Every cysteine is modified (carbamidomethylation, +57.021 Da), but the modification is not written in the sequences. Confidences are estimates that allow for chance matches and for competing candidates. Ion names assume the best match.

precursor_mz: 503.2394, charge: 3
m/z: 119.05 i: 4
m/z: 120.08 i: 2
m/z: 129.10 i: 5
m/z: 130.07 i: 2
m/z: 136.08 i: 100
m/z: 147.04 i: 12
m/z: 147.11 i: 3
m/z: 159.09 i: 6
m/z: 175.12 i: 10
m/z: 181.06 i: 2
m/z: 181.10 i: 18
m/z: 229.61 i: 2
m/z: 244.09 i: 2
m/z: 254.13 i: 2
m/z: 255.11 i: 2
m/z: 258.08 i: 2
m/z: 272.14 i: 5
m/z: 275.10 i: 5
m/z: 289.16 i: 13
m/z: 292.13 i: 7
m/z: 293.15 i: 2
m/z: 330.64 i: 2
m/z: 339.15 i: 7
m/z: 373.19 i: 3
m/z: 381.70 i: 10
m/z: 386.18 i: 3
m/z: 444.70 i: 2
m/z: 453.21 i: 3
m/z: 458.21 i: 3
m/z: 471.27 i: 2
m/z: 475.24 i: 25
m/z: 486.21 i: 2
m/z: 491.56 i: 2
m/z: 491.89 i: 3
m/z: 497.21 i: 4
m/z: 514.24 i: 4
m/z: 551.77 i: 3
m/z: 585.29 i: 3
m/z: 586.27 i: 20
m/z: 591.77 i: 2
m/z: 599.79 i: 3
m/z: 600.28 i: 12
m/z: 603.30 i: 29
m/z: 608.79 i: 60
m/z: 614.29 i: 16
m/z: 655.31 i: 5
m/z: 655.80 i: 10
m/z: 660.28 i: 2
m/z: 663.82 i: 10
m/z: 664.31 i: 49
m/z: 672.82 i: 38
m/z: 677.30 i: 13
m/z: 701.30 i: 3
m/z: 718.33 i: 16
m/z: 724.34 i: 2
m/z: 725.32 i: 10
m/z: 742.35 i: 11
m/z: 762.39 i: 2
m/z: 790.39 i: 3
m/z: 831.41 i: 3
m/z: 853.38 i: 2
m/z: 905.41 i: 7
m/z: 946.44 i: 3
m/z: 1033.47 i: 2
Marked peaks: 175.12 -> y1+ +R | 289.16 -> y2+ +N | 475.24 -> y3+ +W | 603.30 -> y4+ +Q | 718.33 -> y5+ +D | 831.41 -> y6+ +I | 946.44 -> y7+ +D | 551.77 -> y8++ +R | 608.79 -> y9++ +N | 672.82 -> y10++ +Q | 292.13 -> b2+ +YQ | 677.30 -> b5+ +NRD | 339.15 -> b5++ | 790.39 -> b6+ +I | 905.41 -> b7+ +D | 453.21 -> b7++ | 1033.47 -> b8+ +Q | 272.14 -> y2-NH3+ | 458.21 -> y3-NH3+ | 229.61 -> y3-NH3++ | 585.29 -> y4-H2O+ | 586.27 -> y4-NH3+ | 701.30 -> y5-NH3+ | 599.79 -> y9-H2O++ | 600.28 -> y9-NH3++ | 663.82 -> y10-H2O++ | 664.31 -> y10-NH3++ | 275.10 -> b2-NH3+ | 660.28 -> b5-NH3+ | 330.64 -> b5-NH3++ | 444.70 -> b7-NH3++ | 762.39 -> a6+ | 244.09 -> int(DQ) | 386.18 -> int(NRD) | 514.24 -> int(QNRD) | 136.08 -> immonium Y | 159.09 -> immonium W
Candidate: YQNRDIDQWNR
Chance of being right: 99%
Mods: none | Formula: C64H94N22O21 | Monoisotopic mass: 1506.6964 Da | Explained intensity: 77% | Backbone bonds with an ion: 10 of 10 | Order taken from the database: none

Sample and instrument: Sample conditions: run type: standard. Fragmentation mode: HCD. Sample: chemically synthesised peptides.